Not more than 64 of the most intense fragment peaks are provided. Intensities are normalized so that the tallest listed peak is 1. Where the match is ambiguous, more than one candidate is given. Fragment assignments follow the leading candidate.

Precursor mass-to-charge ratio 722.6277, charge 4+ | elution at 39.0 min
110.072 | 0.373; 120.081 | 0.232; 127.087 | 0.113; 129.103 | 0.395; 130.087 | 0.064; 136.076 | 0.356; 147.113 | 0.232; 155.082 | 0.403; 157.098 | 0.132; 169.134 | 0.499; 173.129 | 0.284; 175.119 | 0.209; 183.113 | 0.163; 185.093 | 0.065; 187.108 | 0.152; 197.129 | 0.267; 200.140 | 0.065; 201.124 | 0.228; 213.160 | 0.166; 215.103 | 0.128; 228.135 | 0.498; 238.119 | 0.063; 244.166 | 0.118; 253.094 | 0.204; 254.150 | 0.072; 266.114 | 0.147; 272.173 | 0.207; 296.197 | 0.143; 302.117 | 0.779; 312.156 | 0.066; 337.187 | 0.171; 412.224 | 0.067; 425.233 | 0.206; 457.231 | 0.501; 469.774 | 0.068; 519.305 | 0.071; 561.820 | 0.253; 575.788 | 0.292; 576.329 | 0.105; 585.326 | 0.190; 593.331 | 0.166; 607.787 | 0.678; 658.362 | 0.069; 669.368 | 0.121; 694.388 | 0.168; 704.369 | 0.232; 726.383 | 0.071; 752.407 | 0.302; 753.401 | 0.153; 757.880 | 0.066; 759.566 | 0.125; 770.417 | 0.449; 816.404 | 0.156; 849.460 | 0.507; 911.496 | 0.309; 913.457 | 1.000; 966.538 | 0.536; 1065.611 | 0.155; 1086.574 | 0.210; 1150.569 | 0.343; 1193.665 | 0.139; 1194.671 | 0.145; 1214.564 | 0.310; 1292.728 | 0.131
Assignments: y1 175.12, y2 272.17, y7 816.40, y8 913.46, y8(2+) 457.23, y11 1214.56, y11(2+) 607.79, b2 200.14, b8 669.37, b9 770.42, b11 966.54, b12 1065.61, b13(2+) 561.82, b14 1193.67, b15 1292.73, y11-CH4SO 1150.57, y11-CH4SO(2+) 575.79, b2-NH3 183.11, b9-H2O 752.41, b10-H2O 849.46, b10-H2O(2+) 425.23, int. GP-CO 127.09, int. VG-CO 129.10, int. GP 155.08, int. VG 157.10, int. PV-CO 169.13, int. PV 197.13, int. VQ 228.14, int. GPV 254.15, int. PVV 296.20, int. PGM[+15.9949] 302.12, b14 iso1 1194.67
Sequences that fit:
* KAVQGGGATPVVGAVQGPVPGM[+15.9949]PPM[+15.9949]TQAPR (high, 90%)
Mods: oxidation on M22 and oxidation on M25; Backbone bonds with an ion: 13 of 29; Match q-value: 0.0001; Protein: U1 small nuclear ribonucleoprotein A (SNRPA, P09012); Location: 123-152; Precursor neutral mass: 2886.482 Da; Order not shown by the fragments: K1-A2, V3-A8, P10-V11, Q16-V19, P20-M22, P24-A28

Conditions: Conditions of this sample: material: SDS-PAGE gel band of immunoprecipitate; treatment: immunoprecipitation with monoclonal antibody; extract: antibody pull-down, in-gel digest. The protease here was trypsin. Precursor fragmentation: HCD.